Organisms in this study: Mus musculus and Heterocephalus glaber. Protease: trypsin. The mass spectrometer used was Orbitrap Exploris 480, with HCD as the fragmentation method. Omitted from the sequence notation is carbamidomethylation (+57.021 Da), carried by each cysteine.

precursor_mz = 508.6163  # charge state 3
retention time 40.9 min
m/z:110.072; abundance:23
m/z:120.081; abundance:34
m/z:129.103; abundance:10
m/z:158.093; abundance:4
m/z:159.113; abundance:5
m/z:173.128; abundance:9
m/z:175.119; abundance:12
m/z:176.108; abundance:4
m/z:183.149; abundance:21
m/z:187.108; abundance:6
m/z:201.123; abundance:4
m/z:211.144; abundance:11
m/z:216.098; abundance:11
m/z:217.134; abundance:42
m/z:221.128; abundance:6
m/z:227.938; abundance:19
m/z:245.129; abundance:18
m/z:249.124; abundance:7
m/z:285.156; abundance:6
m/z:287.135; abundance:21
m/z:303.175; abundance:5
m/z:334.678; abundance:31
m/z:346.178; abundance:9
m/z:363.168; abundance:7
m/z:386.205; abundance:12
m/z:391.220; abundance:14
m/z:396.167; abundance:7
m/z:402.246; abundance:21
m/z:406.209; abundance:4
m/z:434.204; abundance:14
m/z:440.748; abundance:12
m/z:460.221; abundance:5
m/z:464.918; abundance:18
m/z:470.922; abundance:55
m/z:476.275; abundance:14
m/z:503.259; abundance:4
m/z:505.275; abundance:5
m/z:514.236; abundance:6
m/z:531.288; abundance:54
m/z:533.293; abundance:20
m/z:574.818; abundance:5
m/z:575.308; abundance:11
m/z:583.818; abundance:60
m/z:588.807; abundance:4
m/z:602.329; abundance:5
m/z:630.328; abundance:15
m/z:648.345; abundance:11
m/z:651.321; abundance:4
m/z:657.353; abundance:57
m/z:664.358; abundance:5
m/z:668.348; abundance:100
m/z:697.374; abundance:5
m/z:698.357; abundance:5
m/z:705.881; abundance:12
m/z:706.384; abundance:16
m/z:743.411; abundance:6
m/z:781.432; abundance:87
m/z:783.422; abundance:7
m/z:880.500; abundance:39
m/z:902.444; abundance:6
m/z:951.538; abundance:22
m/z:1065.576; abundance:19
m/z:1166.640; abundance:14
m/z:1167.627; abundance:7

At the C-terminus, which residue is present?
Arginine, symbol R.

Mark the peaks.
| m/z | ion |
|---|---|
| 175.119 | y1 |
| 303.175 | y2 |
| 402.246 | y3 |
| 531.288 | y4 |
| 668.348 | y5 |
| 334.678 | y5^2+ |
| 781.432 | y6 |
| 391.220 | y6^2+ |
| 880.500 | y7 |
| 951.538 | y8 |
| 476.275 | y8^2+ |
| 1065.576 | y9 |
| 533.293 | y9^2+ |
| 1166.640 | y10 |
| 583.818 | y10^2+ |
| 657.353 | y11^2+ |
| 705.881 | y12^2+ |
| 470.922 | y12^3+ |
| 211.144 | b2 |
| 743.411 | b7 |
| 158.093 | y1-17 |
| 651.321 | y5-17 |
| 574.818 | y10-18^2+ |
| 575.308 | y10-17^2+ |
| 648.345 | y11-18^2+ |
| 697.374 | y12-17^2+ |
| 602.329 | b11-18^2+ |
| 183.149 | a2 |
| 216.098 | int(TN) |
| 217.134 | int(PF-28) |
| 221.128 | int(FT-28) |
| 245.129 | int(PF) |
| 249.124 | int(FT) |
| 285.156 | int(NAV) |
| 287.135 | int(TNA) |
| 346.178 | int(PFT) |
| 363.168 | int(FTN) |
| 386.205 | int(TNAV) |
| 434.204 | int(FTNA) |
| 460.221 | int(PFTN) |
| 630.328 | int(PFTNAV) |
| 110.072 | immonium H |
| 120.081 | immonium F |
| 706.384 | y12^2+ isotope |

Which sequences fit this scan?
LPFTNAVIHEVQR - secure, 99%